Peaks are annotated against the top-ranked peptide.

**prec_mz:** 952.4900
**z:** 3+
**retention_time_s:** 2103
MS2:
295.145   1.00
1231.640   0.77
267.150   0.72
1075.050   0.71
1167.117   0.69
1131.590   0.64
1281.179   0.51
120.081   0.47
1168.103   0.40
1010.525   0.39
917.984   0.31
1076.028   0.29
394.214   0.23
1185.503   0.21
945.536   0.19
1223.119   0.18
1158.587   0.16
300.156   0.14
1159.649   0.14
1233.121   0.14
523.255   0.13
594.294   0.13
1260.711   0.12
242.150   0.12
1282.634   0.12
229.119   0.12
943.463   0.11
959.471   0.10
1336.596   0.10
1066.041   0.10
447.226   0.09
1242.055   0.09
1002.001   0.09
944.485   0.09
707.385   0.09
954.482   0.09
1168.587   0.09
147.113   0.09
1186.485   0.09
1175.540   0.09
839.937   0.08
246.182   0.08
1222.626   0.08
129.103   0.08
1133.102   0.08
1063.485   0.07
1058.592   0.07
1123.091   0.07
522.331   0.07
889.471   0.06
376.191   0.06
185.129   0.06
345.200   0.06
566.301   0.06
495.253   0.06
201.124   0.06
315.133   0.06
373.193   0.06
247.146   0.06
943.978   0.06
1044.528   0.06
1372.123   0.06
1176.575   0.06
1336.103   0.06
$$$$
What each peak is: 147.11 -> y1 | 246.18 -> y2 | 522.33 -> y4 | 839.94 -> y13++ | 889.47 -> y14++ | 917.98 -> y15++ | 1010.53 -> y17++ | 1075.05 -> y18++ | 1131.59 -> y19++ | 1167.12 -> y20++ | 1231.64 -> y21++ | 1281.18 -> y22++ | 295.15 -> b2 | 394.21 -> b3 | 523.26 -> b4 | 594.29 -> b5 | 707.39 -> b6 | 129.10 -> y1-H2O | 944.49 -> y16-H2O++ | 1002.00 -> y17-NH3++ | 1066.04 -> y18-H2O++ | 1123.09 -> y19-NH3++ | 1158.59 -> y20-NH3++ | 1222.63 -> y21-H2O++ | 1223.12 -> y21-NH3++ | 267.15 -> a2 | 566.30 -> a5 | 185.13 -> AL internal | 201.12 -> VE-CO internal | 229.12 -> VE internal | 247.15 -> FV internal | 300.16 -> VEA internal | 315.13 -> ENA internal | 376.19 -> FVE internal | 447.23 -> FVEA internal | 120.08 -> F immonium
Match: FFVEALENAGVVEQEKEREEYIVK 99%
Modifications: none | Chemical formula: C129H199N31O42 | Monoisotopic mass: 2854.4389 Da | Error: +3.2 ppm | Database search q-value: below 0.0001 | From protein: Multifunctional fusion protein (fabZ, F0RCQ3) | Position in protein: 114-137 | Protein's organism: Cellulophaga lytica | Neutral mass: 2854.448 Da | Residues the ladder does not order: N8-A9, V12-E20, Y21-I22

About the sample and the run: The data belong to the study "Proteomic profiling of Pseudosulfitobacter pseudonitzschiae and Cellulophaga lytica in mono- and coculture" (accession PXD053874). The study covers Cellulophaga lytica and Pseudosulfitobacter pseudonitzschiae. The sample: material: cells from agar colonies; medium: RMAR agar (1.2% agar). The digest was prepared with trypsin. MS instrument: Orbitrap Exploris 480 | fragmentation: HCD.